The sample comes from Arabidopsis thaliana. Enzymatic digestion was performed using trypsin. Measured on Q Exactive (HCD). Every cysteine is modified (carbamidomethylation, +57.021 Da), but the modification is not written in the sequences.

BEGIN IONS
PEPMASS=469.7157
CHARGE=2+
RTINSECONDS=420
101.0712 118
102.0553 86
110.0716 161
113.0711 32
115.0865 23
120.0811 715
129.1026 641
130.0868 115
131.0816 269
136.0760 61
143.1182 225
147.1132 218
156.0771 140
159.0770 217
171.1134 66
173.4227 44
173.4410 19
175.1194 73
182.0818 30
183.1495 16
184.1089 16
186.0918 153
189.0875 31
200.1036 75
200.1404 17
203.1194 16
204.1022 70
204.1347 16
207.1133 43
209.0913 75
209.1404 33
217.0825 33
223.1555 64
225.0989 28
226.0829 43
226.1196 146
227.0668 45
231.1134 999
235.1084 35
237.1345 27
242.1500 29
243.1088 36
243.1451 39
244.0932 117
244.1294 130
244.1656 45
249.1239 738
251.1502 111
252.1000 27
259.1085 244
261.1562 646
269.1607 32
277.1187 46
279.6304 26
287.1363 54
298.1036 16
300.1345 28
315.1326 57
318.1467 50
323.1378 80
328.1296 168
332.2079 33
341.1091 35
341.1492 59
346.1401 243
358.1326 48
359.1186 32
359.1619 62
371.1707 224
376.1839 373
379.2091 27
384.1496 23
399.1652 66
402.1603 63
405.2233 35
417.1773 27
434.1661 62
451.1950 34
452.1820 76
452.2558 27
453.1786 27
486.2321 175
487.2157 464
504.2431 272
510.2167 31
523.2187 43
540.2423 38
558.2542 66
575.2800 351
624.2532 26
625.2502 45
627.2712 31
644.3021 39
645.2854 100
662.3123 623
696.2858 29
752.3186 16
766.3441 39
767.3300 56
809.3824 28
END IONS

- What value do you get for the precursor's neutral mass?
  937.417 Da, the result of (m/z minus 1.00728) times 2.

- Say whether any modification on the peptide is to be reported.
  No reportable modification.

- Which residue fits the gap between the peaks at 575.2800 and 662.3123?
  The peaks are 87.0323 apart, matching serine (S) with residue mass 87.0320.

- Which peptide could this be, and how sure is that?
  EFSAQDNK
Estimated confidence: 99%

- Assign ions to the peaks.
  immonium Q: 101.0712
a1: 102.0553
immonium F: 120.0811
y1-H2O: 129.1026
y1-NH3: 130.0868
internal SA-CO: 131.0816
y1: 147.1132
internal SA: 159.0770
internal AQ: 200.1036
internal FS-CO: 207.1133
internal FS: 235.1084
y2-H2O: 243.1451
internal QD: 244.0932
y2-NH3: 244.1294
a2: 249.1239
b2-H2O: 259.1085
y2: 261.1562
b2: 277.1187
y5-NH3(2+): 279.6304
internal SAQ: 287.1363
internal AQD: 315.1326
b3-H2O: 346.1401
y3: 376.1839
internal SAQD: 402.1603
b4-H2O: 417.1773
y4-H2O: 486.2321
y4-NH3: 487.2157
y4: 504.2431
y5-NH3: 558.2542
y5: 575.2800
y6-H2O: 644.3021
y6-NH3: 645.2854
y6: 662.3123
y7: 809.3824

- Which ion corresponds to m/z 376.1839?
  m/z 376.1839 is assigned as y3, that is, the last 3 residues (DNK), charge 1+.